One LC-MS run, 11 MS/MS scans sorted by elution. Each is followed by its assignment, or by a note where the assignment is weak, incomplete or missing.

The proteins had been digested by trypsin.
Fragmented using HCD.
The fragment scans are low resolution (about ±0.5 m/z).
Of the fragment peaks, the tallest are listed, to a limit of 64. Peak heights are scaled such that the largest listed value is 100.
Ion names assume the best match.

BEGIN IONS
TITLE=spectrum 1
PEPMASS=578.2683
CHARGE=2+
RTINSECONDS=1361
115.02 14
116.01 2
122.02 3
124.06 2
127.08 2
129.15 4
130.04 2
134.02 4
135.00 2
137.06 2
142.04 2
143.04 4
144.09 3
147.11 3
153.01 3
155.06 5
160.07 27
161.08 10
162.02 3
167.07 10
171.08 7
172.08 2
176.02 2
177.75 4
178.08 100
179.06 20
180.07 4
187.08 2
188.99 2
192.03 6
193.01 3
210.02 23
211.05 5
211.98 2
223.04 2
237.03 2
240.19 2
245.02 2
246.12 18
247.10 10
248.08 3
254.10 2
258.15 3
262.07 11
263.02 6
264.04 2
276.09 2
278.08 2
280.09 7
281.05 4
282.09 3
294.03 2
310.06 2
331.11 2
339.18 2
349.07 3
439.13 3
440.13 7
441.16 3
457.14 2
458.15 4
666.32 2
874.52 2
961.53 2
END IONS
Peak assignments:
147.11: y1
874.52: y8
129.15: y1-H2O
258.15: y2-H2O
167.07: a1
Assignment: (cam)-HSGPDDTIEK, probability 0.30 or H(cam)SGPDDTIEK, probability 0.10
The peaks do not settle the modification site.

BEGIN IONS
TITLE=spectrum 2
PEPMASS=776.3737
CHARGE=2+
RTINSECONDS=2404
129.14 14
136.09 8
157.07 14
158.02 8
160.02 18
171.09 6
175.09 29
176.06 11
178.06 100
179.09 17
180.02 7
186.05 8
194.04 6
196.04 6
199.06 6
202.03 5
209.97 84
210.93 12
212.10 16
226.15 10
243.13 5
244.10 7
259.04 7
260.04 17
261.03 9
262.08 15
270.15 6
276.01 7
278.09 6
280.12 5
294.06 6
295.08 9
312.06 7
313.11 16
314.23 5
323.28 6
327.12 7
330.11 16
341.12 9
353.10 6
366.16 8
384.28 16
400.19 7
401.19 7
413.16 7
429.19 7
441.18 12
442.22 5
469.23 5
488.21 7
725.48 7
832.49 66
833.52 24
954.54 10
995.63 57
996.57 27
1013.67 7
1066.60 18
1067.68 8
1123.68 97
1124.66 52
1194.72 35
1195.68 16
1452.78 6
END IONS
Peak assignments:
175.09: y1
488.21: y4
832.49: y7
995.63: y8
1066.60: y9
1123.68: y10
1194.72: y11
1452.78: y14
157.07: b2
244.10: b3
429.19: b5
400.19: y3-NH3
226.15: b3-H2O
341.12: b4-NH3
469.23: b6-NH3
129.14: a2
330.11: a4
136.09: Imm-Y
833.52: y7 M+1
996.57: y8 M+1
1067.68: y9 M+1
1124.66: y10 M+1
1195.68: y11 M+1
Assignment: VGSNAGAYGTE(cam)ALER, probability 0.70

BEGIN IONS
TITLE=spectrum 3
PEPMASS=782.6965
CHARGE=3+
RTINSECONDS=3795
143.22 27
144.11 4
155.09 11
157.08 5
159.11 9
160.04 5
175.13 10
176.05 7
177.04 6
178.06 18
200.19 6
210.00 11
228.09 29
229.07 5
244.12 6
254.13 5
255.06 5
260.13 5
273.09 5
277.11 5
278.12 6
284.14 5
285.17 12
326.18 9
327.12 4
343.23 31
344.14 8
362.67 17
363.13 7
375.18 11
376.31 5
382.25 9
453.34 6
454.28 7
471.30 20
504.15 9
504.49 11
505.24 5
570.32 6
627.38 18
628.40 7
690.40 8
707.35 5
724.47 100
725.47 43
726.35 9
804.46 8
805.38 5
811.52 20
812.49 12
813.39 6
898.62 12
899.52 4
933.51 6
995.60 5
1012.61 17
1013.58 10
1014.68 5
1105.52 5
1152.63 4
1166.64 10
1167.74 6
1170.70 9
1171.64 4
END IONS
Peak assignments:
175.13: y1
343.23: y3
471.30: y4
570.32: y5
627.38: y6
724.47: y7
362.67: y7^2
811.52: y8
898.62: y9
1012.61: y10
1170.70: y12
228.09: b2
375.18: b3
504.15: b4
690.40: b5
804.46: b6
933.51: b7
1105.52: b9
157.08: y1-H2O
326.18: y3-NH3
453.34: y4-H2O
454.28: y4-NH3
995.60: y10-NH3
1152.63: y12-H2O
143.22: a1
200.19: a2
159.11: Imm-W
628.40: y6 M+1
725.47: y7 M+1
805.38: b6 M+1
812.49: y8 M+1
899.52: y9 M+1
1013.58: y10 M+1
1171.64: y12 M+1
Assignment: (cam)-IGFEWNEDGAGTNSSPGVQPAR, probability 0.75

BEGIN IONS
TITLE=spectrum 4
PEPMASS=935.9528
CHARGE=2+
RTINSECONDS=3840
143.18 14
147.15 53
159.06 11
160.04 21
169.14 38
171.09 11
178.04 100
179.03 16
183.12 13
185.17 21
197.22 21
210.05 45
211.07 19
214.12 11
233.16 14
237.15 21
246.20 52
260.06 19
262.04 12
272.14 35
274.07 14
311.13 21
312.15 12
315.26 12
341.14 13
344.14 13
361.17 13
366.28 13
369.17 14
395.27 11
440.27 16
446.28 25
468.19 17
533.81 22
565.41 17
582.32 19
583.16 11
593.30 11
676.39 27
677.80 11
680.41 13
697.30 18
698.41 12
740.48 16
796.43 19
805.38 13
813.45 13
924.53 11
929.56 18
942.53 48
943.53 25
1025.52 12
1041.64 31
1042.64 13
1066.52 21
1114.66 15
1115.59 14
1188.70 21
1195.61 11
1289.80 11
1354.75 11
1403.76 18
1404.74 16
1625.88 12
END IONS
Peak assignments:
147.15: y1
246.20: y2
361.17: y3
676.39: y6
805.38: y7
942.53: y8
1041.64: y9
1188.70: y10
1289.80: y11
1403.76: y12
272.14: b2
369.17: b3
468.19: b4
582.32: b5
929.56: b8
1066.52: b9
533.81: b9^2
1195.61: b10
1625.88: b14
344.14: y3-NH3
924.53: y8-H2O
565.41: b5-NH3
813.45: b7-NH3
341.14: a3
440.27: a4
943.53: y8 M+1
1042.64: y9 M+1
1404.74: y12 M+1
Assignment: C(pyrocam)KPVNTFVHESLDDVK, probability 0.70

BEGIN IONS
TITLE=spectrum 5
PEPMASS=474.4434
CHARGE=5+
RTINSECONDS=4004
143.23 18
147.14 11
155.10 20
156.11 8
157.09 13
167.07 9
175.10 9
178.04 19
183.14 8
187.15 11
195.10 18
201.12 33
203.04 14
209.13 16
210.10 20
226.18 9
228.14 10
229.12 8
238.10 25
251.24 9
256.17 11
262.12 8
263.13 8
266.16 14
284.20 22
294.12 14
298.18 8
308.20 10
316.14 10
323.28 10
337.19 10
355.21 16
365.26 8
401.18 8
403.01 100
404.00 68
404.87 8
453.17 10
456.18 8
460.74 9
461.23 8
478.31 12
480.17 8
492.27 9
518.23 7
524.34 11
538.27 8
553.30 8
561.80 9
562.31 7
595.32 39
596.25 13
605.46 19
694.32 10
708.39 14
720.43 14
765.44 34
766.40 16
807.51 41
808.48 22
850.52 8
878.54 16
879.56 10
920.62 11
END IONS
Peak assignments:
147.14: y1
284.20: y2
355.21: y3
492.27: y4
605.46: y5
720.43: y6
807.51: y7
920.62: y8
518.23: y9^2
228.14: b3
365.26: b4
183.14: b4^2
478.31: b5
765.44: b7
878.54: b8
143.23: a2
850.52: a8
766.40: b7 M+1
808.48: y7 M+1
879.56: b8 M+1
Assignment: AVGHLDD(cam)LPGTLSDLSDLHAHK, probability 0.30 or AVGHLD(cam)DLPGTLSDLSDLHAHK, probability 0.30 or (cam)-AVGHLDDLPGTLSDLSDLHAHK, probability 0.05
The peaks do not settle the modification site.

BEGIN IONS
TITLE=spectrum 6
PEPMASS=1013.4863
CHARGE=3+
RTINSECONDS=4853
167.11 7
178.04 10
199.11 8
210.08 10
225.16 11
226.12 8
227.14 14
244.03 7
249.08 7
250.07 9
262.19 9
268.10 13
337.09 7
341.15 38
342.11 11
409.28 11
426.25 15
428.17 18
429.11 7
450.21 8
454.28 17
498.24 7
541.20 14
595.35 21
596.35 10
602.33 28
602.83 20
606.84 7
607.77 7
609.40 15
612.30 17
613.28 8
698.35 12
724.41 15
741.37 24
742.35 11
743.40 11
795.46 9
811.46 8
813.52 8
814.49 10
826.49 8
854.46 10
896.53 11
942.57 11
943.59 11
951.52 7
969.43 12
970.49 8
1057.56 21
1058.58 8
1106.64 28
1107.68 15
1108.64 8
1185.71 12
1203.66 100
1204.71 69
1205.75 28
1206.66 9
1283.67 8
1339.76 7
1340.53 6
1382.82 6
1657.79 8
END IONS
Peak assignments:
262.19: y2
609.40: y5
724.41: y6
795.46: y7
896.53: y8
1106.64: y10
1203.66: y11
602.33: y11^2
225.16: b2
498.24: b4
854.46: b7
969.43: b8
606.84: b10^2
1283.67: b11
1382.82: b12
1185.71: y11-H2O
951.52: b8-H2O
826.49: a7
970.49: b8 M+1
1107.68: y10 M+1
1204.71: y11 M+1
Assignment: SHC(cam)IAE(cam)VDKDAVPENLPPLTADFAEDK, probability 0.35 or SHC(cam)IAEVD(cam)KDAVPENLPPLTADFAEDK, probability 0.30
The peaks do not settle the modification site.

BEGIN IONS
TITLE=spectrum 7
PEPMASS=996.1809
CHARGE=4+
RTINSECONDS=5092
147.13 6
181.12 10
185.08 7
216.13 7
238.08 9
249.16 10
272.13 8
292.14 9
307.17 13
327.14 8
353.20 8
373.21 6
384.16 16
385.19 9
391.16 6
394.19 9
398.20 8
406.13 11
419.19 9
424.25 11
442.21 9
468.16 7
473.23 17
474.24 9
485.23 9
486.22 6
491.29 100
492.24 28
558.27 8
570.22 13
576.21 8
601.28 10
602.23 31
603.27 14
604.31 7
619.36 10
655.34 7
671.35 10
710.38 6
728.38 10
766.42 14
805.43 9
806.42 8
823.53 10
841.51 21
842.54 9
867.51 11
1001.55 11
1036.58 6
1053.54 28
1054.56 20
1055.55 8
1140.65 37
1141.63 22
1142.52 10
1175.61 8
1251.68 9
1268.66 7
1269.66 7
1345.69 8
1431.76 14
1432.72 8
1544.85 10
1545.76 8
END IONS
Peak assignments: no ion series assigned
Assignment: no reliable match

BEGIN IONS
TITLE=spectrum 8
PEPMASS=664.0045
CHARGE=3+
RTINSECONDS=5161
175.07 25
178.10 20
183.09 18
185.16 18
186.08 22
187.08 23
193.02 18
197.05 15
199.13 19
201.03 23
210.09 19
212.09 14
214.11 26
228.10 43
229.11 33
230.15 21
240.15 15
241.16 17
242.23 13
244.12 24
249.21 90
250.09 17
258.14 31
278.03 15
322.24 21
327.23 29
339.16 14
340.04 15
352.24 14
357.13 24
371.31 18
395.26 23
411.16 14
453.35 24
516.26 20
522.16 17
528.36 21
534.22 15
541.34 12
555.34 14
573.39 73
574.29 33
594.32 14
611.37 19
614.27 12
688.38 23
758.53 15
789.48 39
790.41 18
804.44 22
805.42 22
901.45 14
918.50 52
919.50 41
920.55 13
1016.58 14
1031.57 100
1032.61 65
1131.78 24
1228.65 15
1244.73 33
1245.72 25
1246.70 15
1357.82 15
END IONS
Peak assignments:
175.07: y1
322.24: y2
573.39: y4
688.38: y5
789.48: y6
395.26: y6^2
918.50: y7
1031.57: y8
1244.73: y10
1357.82: y11
453.35: y11^3
534.22: b4
555.34: y4-H2O
901.45: y7-NH3
249.21: a2
516.26: y3 or y8^2
574.29: y4 M+1
790.41: y6 M+1
1032.61: y8 M+1
1245.72: y10 M+1
Assignment: YLQEVINVLETDGH(cam)FR, probability 0.70

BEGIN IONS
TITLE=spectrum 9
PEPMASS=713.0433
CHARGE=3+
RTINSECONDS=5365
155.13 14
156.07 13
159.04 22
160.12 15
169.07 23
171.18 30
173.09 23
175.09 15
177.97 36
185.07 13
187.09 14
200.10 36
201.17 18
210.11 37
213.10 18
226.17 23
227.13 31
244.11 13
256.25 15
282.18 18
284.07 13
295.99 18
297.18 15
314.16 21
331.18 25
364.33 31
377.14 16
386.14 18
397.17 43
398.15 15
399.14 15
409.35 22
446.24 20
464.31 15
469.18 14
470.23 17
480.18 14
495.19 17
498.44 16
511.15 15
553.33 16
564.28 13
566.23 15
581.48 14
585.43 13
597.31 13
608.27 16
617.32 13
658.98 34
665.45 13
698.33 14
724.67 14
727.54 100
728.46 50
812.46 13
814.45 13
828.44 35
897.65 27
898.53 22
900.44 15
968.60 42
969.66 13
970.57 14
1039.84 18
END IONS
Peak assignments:
331.18: y3
446.24: y4
727.54: y7
364.33: y7^2
897.65: y9
968.60: y10
200.10: b2
970.57: b10
585.43: b13^2
495.19: b5-H2O
608.27: b6-H2O
728.46: y7 M+1
Assignment: (carb)-GVPESLASGEGAAAGLPALDLAK, probability 0.35

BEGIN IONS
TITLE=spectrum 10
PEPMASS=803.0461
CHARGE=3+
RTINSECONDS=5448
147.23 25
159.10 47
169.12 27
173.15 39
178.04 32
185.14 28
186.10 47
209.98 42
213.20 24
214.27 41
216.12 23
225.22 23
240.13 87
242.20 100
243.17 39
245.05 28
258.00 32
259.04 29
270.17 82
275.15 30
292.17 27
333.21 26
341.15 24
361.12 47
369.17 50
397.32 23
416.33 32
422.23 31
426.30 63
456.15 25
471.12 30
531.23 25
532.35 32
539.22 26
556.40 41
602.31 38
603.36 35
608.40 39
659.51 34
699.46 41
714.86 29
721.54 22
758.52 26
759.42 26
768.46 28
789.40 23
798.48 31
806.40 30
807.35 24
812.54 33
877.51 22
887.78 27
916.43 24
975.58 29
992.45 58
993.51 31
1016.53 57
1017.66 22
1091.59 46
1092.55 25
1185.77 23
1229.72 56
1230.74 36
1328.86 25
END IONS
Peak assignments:
147.23: y1
333.21: y3
532.35: y5
806.40: y7
877.51: y8
992.45: y9
1091.59: y10
798.48: y14^2
270.17: b2
369.17: b3
185.14: b3^2
426.30: b4
699.46: b6
812.54: b7
1185.77: b10
242.20: a2
789.40: y7-NH3 or y14-H2O^2
993.51: y9 M+1
1092.55: y10 M+1
Assignment: (cam)-VLVGLC(cam)IVNC(cam)MVDANC(cam)QAGEK, probability 0.75

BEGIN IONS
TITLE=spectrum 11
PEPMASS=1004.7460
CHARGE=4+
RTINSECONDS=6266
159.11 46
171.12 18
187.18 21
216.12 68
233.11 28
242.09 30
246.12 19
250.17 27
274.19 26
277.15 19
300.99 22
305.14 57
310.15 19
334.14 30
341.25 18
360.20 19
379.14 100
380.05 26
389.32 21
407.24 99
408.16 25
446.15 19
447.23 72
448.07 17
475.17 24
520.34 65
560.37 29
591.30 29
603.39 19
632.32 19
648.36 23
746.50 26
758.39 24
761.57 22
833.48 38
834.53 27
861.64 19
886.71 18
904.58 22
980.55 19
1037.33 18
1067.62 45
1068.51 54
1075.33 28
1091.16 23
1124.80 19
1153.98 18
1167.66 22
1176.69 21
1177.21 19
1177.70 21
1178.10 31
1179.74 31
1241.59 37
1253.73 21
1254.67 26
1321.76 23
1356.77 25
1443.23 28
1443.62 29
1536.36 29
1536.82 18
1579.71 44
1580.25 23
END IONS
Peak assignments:
310.15: y2
447.23: y3
560.37: y4
746.50: y5
833.48: y6
904.58: y7
1067.62: y8
1253.73: y10
1176.69: y20^2
407.24: b2
520.34: b3
591.30: b4
648.36: b5
761.57: b6
1536.82: b13
1167.66: y20-H2O^2
216.12: a1
379.14: a2
159.11: Imm-W
408.16: b2 M+1
448.07: y3 M+1
Assignment: (cam)-WYLAGIVSWGDAC(cam)GAPNRPGVYTLTSVYASWIHYK, probability 0.40